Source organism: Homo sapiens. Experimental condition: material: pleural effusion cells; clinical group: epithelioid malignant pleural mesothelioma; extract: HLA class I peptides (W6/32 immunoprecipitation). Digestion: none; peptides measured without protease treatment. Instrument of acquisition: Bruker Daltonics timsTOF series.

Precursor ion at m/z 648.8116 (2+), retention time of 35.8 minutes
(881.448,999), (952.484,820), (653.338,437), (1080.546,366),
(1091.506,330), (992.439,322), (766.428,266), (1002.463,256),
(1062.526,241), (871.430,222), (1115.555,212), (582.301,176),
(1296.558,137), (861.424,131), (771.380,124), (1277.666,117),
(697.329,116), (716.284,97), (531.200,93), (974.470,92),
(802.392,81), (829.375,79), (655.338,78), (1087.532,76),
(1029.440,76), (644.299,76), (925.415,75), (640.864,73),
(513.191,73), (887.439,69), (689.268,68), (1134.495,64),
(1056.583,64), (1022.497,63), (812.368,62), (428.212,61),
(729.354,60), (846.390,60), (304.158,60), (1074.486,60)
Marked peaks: y(4) 582.301; y(5) 653.338; y(6) 766.428; y(7) 881.448; y(8) 952.484; y(9) 1080.546; b(5) 531.200; b(6) 644.299; b(8) 871.430; b(9) 1002.463; b(10) 1115.555; y(9)-H2O 1062.526; b(5)-H2O 513.191; b(7)-H2O 697.329; a(9) 974.470; int(QADI) 428.212
Best match: SEQADIARMLY
Certainty: high
PTMs: none
Molecular formula: C55H89N15O19S
Theoretical neutral mass: 1295.6180 Da
Mass error: -7.2 ppm
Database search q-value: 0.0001
Organism: Homo sapiens
Neutral mass: 1295.609 Da
Residues whose order the peaks leave open: S1-E2